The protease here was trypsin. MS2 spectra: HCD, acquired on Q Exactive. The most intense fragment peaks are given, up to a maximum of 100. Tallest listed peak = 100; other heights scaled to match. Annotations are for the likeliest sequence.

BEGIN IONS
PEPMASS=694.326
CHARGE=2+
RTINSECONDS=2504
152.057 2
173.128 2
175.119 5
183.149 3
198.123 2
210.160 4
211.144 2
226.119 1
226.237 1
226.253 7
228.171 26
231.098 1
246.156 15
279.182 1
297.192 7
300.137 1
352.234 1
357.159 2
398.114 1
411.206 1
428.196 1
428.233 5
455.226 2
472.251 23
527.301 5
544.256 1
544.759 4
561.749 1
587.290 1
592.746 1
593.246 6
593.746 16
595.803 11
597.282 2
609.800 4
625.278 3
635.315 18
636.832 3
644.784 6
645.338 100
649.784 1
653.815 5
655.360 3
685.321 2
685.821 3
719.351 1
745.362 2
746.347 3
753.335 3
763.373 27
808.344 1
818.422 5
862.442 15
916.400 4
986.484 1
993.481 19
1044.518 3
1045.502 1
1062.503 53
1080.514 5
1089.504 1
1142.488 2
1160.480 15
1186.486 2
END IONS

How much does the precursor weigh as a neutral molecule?
By the relation M = (m/z − 1.00728) × 2, M is 1386.637 Da.

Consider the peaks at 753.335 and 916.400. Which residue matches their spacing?
The observed gap, 163.065, agrees with the residue mass of tyrosine (Y), 163.063.

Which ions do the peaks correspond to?
175.119 = y1+, 246.156 = y2+, 472.251 = y4+, 635.315 = y5+, 763.373 = y6+, 862.442 = y7+, 993.481 = y8+, 1160.480 = y9+, 228.171 = b2+, 625.278 = b5+, 753.335 = b6+, 916.400 = b7+, 1142.488 = b9+, 455.226 = y4-NH3+, 745.362 = y6-H2O+, 746.347 = y6-NH3+, 1062.503 = y9-H3PO4+, 595.803 = y10-H3PO4++, 210.160 = b2-H2O+, 211.144 = b2-NH3+, 297.192 = b3-H3PO4+, 428.233 = b4-H3PO4+, 527.301 = b5-H3PO4+, 655.360 = b6-H3PO4+, 818.422 = b7-H3PO4+, 1044.518 = b9-H3PO4+, 597.282 = a5+, 645.338 = p-H3PO4++, 685.321 = p-H2O++, 398.114 = int S[Phospho]MV, 685.821 = p-H2O++ 13C

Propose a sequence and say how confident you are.
* VKS[Phospho]MVQYPEAR - 0.99

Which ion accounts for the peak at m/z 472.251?
What appears at m/z 472.251 is y4+, namely the last 4 residues (PEAR), charge 1+.

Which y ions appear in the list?
y1, y2, y4, y5, y6, y7, y8 and y9.

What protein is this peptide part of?
Calmodulin-binding transcription activator 1 (CAMTA1, Q9FY74), residues 940 to 950 (not unique: other genes encoding it, 10).